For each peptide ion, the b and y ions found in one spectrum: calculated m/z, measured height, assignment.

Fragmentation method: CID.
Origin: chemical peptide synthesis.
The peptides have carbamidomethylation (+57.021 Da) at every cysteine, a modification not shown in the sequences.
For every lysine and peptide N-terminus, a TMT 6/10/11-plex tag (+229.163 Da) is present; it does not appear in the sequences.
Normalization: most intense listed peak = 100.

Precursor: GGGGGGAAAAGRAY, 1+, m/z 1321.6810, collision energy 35
401.235 3 b3
458.256 7 b4
466.241 3 y4
515.278 12 b5
537.278 3 y5
572.299 29 b6
608.315 5 y6
643.336 64 b7
679.352 7 y7
714.373 82 b8
750.389 5 y8
785.410 100 b9
807.411 8 y9
856.447 70 b10
864.432 10 y10
913.469 28 b11
921.454 8 y11
978.475 9 y12
1035.497 12 y13
1069.570 89 b12
1140.607 33 b13

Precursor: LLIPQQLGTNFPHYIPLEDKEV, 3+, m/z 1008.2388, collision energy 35
343.254 9 b1
456.338 23 b2
529.800 2 y7++
569.422 51 b3
586.342 2 y8++
604.387 20 y3
666.475 2 b4
667.874 2 y9++
719.414 11 y4
736.403 6 y10++
784.930 30 y11++
794.534 7 b5
844.988 21 b13++
848.456 7 y5
915.485 47 y13++
922.592 16 b6
926.520 49 b14++
961.540 7 y6
966.009 13 y14++
983.062 68 b15++
994.520 2 y15++
1031.588 2 b16++
1035.676 10 b7
1051.062 6 y16++
1058.593 100 y7
1088.130 2 b17++
1092.698 5 b8
1115.091 4 y17++
1152.651 7 b18++
1171.677 32 y8
1179.121 2 y18++
1193.745 3 b9
1210.165 26 b19++
1227.647 82 y19++
1284.189 15 y20++
1307.788 9 b10
1334.740 23 y9
1340.731 16 y21++
1388.794 3 b20++
1454.857 29 b11
1471.799 7 y10
1551.910 1 b12
1568.852 26 y11
1688.969 2 b13
1715.921 3 y12
1829.964 2 y13
1852.032 2 b14
1965.116 1 b15

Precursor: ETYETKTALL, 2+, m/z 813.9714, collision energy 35
359.213 6 b1
460.260 4 b2
584.345 27 y8++
605.840 12 b6++
623.324 4 b3
634.869 8 y9++
656.363 24 b7++
691.882 78 b8++
748.424 100 b9++
752.366 12 b4
774.529 4 y5
853.414 3 b5
875.576 11 y6
1004.619 5 y7
1167.682 5 y8
1210.672 1 b6
1268.730 10 y9